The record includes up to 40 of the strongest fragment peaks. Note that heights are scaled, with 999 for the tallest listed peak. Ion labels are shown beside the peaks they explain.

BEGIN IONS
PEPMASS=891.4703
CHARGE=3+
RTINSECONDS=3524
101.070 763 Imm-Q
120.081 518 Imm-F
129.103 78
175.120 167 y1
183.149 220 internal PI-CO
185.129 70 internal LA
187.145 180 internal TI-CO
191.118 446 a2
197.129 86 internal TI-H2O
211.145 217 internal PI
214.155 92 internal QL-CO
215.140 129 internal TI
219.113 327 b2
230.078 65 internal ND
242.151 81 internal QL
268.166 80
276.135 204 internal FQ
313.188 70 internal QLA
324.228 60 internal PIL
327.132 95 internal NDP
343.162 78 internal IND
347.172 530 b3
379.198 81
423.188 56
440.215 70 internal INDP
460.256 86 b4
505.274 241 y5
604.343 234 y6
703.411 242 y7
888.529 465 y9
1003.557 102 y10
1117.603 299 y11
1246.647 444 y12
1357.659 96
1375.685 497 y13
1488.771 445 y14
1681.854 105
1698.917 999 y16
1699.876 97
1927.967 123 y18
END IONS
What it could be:
1. AFQLATINDPILEENDGKVVSTAAR: confident, 99%
PTMs: none
Monoisotopic mass: 2671.3817 Da
Error: +2.8 ppm
Bond coverage: 15 of 24
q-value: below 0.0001
Precursor neutral mass: 2671.389 Da
Order not shown by the fragments: A1-F2, A5-I7, N8-D9, P10-I11, G17-K18, S21-A24

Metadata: The sample: material: cell pellet. The peptides result from digestion with trypsin. Measured on Q Exactive.